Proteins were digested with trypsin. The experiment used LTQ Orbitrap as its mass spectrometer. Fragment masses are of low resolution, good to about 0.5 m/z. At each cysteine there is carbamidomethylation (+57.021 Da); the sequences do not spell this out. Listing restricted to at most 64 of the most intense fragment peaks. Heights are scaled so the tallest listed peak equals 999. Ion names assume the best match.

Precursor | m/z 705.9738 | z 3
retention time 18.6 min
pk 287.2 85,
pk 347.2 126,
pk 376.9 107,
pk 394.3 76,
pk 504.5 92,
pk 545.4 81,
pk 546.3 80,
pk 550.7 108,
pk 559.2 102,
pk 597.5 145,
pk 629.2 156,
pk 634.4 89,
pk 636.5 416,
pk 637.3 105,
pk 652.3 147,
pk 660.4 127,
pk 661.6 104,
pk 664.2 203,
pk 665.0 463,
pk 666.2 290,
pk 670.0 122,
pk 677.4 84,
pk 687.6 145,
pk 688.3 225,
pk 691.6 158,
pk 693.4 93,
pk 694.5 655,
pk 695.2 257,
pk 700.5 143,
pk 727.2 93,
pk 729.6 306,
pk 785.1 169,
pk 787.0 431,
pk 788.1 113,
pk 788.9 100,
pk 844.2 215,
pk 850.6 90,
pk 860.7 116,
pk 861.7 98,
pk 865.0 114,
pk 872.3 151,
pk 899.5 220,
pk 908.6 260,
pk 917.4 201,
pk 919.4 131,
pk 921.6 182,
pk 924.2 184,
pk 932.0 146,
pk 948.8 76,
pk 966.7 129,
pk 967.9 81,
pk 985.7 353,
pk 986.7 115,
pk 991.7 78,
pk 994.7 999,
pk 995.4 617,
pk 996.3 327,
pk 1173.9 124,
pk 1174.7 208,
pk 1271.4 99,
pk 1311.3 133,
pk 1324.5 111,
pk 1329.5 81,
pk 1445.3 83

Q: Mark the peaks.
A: {"629.2": "b12^2", "636.5": "y11^2", "664.2": "y5", "665.0": "y12^2", "677.4": "b13^2", "727.2": "b14^2", "844.2": "y15^2", "899.5": "y16-18^2 or y8-18", "908.6": "y16^2", "917.4": "y8", "985.7": "b18^2", "994.7": "y18^2", "1271.4": "y11"}

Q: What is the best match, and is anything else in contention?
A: {"KGDEDDKGPPCGPVNCNEK": 0.99}

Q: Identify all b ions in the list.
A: b12, b13, b14 and b18.